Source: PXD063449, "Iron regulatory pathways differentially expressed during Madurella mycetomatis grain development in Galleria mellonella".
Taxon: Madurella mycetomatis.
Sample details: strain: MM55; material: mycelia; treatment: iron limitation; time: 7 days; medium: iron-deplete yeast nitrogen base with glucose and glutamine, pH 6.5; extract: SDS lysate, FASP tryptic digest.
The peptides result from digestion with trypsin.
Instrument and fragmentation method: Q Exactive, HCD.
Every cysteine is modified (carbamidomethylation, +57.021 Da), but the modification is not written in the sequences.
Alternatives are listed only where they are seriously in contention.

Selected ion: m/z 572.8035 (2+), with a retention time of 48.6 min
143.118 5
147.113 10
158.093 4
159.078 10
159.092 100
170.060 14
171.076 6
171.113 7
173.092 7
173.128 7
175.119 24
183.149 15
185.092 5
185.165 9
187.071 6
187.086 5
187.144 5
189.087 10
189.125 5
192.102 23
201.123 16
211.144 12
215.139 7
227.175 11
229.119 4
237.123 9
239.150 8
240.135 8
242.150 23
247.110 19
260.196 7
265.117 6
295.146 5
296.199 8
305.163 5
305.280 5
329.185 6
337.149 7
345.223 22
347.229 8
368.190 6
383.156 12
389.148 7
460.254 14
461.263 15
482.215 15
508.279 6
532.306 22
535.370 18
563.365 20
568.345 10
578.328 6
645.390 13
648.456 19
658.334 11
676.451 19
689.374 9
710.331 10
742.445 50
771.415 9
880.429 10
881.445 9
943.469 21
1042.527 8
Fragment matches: 159.092 -> imm W, 742.445 -> y8, 242.150 -> int. LAG, 532.306 -> y6, 645.390 -> y7, 189.087 -> a2, 147.113 -> y1, 347.229 -> y3, 260.196 -> y2
Interpretation: TDWPLAGGSLK (prob. 0.99)
Modified residues: none | Formula: C52H81N13O16 | Monoisotopic mass: 1143.5924 Da | Precursor error: +0.0 ppm | Share of listed intensity explained: 30% | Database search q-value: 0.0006 | Protein: Copper acquisition factor BIM1-like domain-containing protein (MMYC01_203406, A0A175WAT2) | Organism: Madurella mycetomatis | Residues the ladder does not order: T1-W3, A6-G8